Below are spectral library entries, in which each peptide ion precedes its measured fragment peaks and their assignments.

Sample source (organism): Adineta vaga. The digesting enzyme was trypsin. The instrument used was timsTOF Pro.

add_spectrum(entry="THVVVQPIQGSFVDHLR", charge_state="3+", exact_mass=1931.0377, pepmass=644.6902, msms=[(230.1125, 73), (239.1128, 94, "b2"), (333.1975, 37), (338.1817, 174, "b3"), (339.1944, 35), (339.2047, 54, "internal-QPI"), (406.1775, 49), (425.2605, 161, "y3"), (437.2520, 281, "b4"), (458.3117, 48), (506.2737, 123), (508.3236, 74, "a5"), (520.7623, 136, "y9-H2O++"), (536.3209, 375, "b5"), (540.2898, 135, "y4"), (553.3474, 126), (574.3025, 50), (585.8253, 41), (616.3777, 188), (623.2632, 33), (626.3307, 89, "y11-NH3++"), (639.3560, 139, "y5"), (646.3484, 88), (647.3524, 102, "b12++"), (664.3778, 999, "b6"), (690.3577, 86, "y12-NH3++"), (715.4471, 288), (735.3373, 86), (761.4282, 64, "b7"), (786.4285, 199, "y6"), (844.4863, 137), (866.3740, 71), (867.4024, 45), (873.4551, 206, "y7"), (874.5120, 132, "b8"), (912.4805, 36, "y8-H2O"), (913.4607, 45, "y8-NH3"), (930.4375, 34), (930.4803, 868, "y8"), (931.5177, 41), (988.5438, 275), (1013.4489, 108), (1040.5167, 502, "y9-H2O"), (1041.5568, 42), (1058.5369, 823, "y9"), (1059.5787, 589, "b10"), (1170.6191, 39), (1171.6128, 107, "y10"), (1268.6740, 232, "y11"), (1268.6792, 44), (1270.5823, 45), (1289.6438, 39), (1290.7285, 69), (1363.6819, 36), (1379.7108, 145, "y12-NH3"), (1905.3490, 70), (1930.9657, 54), (1931.0402, 176), (2580.1726, 51), (3082.9231, 84), (3219.9355, 33), (3863.0757, 102), (4506.9058, 61), (5000.0000, 121)])
Conf.: 99%

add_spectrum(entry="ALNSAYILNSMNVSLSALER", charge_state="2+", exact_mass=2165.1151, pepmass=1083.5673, msms=[(304.1540, 30), (304.1616, 35, "y2"), (325.1883, 28), (344.1568, 26), (417.2432, 52, "y3"), (418.2251, 27), (429.2493, 36, "a5"), (439.2313, 48, "b5-H2O"), (457.2414, 150, "b5"), (488.2835, 105, "y4"), (490.1965, 33), (507.2214, 29), (549.2674, 59), (575.2869, 37), (575.3154, 237, "y5"), (585.2696, 29), (592.3107, 89, "a6"), (602.2955, 49, "b6-H2O"), (603.2795, 132, "b6-NH3"), (620.3047, 304, "b6"), (662.3478, 49), (688.3698, 51), (688.3980, 113, "y6"), (698.3508, 29), (705.3945, 67, "a7"), (715.3654, 250), (733.3898, 310, "b7"), (775.4319, 510, "y7"), (776.3882, 35), (829.4428, 56, "b8-NH3"), (846.4696, 228, "b8"), (871.4615, 64), (874.4957, 118, "y8"), (943.4926, 86, "b9-NH3"), (953.5273, 32), (960.5154, 77, "b9"), (988.5455, 137, "y9"), (1029.5182, 72), (1047.5476, 56, "b10"), (1112.5767, 32), (1119.5839, 117, "y10"), (1160.5800, 28, "b11-H2O"), (1206.6111, 198, "y11"), (1292.6383, 27, "b12"), (1320.6550, 244, "y12"), (1375.6606, 27), (1391.6913, 94, "b13"), (1433.7362, 170, "y13"), (1435.7335, 34), (1546.8354, 71, "y14"), (1709.8928, 71, "y15"), (1963.9869, 49, "y18-H2O"), (1981.9979, 58, "y18"), (2123.8865, 65), (2130.0762, 69), (2148.0962, 475), (2150.8540, 41), (2164.2395, 27), (2166.1230, 999, "precursor"), (2166.9163, 253), (2169.0359, 186), (3247.3564, 42), (4155.9653, 107), (5000.0000, 244)])
Conf.: 99%